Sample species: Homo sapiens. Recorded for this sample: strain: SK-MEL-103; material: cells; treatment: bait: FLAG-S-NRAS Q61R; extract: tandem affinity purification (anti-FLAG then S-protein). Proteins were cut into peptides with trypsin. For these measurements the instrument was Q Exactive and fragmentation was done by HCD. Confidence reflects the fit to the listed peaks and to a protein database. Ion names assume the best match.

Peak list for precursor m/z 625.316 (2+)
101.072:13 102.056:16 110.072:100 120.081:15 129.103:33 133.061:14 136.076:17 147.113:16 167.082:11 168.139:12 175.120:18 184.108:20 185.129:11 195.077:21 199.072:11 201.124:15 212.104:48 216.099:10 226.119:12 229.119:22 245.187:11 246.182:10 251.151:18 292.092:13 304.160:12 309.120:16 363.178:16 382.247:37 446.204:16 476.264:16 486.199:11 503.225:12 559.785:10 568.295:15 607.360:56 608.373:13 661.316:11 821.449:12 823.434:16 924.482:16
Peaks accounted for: imm(Q) at 101.072, imm(E) at 102.056, imm(H) at 110.072, a(2) at 184.108, b(2)-NH3 at 195.077, b(2) at 212.104, int NT at 216.099, int PQ at 226.119, y(2) at 245.187, int HL at 251.151, b(3)-NH3 at 309.120, int PQH at 363.178, y(3) at 382.247, int PQHL at 476.264, b(9)++ at 503.225, y(10)-NH3++ at 559.785, y(10)++ at 568.295, y(5) at 607.360, y(7) at 823.434, y(8) at 924.482
Best hit: NPNTSEPQHLL 0.99
Explained intensity: 62%; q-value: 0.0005; Source protein: Sodium/potassium-transporting ATPase subunit alpha-1 (ATP1A1, P05023); Protein's organism: Homo sapiens; Specificity: one end was not made by the enzyme